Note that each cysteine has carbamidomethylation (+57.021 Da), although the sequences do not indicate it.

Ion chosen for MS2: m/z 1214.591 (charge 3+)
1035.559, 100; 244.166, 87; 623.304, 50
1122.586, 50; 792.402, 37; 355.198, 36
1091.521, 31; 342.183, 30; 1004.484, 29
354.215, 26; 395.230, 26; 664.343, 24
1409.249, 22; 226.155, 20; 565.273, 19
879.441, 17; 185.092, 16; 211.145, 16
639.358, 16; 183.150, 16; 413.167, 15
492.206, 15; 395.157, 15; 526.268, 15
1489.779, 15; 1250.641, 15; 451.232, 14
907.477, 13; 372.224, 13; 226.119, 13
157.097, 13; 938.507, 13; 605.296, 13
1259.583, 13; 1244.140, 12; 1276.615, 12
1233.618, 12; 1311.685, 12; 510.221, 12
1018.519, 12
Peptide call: (+27.99)-EAPSPLMIHSPQM(+15.99)SQFQSLTHQSPPQQNVQPK - about even, 40%
Observed mass: 3640.751 Da
Fragment ions: 1035.559: y_9; 244.166: y_2; 623.304: b_6; 1122.586: y_10; 355.198: y_3-NH3; 1091.521: b_10; 342.183: internal PLM; 1004.484: b_9; 354.215: y_3-H2O; 395.230: internal PSPL; 664.343: internal PPQQNV; 226.155: y_2-H2O; 565.273: internal PPQQN; 185.092: internal PS; 211.145: internal PL; 639.358: internal PSPLMI; 183.150: internal PL-CO; 413.167: b_4; 492.206: b_5-H2O; 395.157: b_4-H2O; 526.268: internal PSPLM; 1250.641: y_11; 451.232: internal PPQQ; 372.224: y_3; 226.119: internal PQ; 157.097: internal PS-CO; 938.507: y_8; 605.296: b_6-H2O; 1233.618: y_11-NH3; 510.221: b_5

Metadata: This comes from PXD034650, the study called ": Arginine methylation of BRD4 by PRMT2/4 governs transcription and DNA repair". The sample derives from Homo sapiens. Proteins were digested with trypsin. The fragmentation method was HCD, and the measurements were made on Orbitrap Fusion Lumos.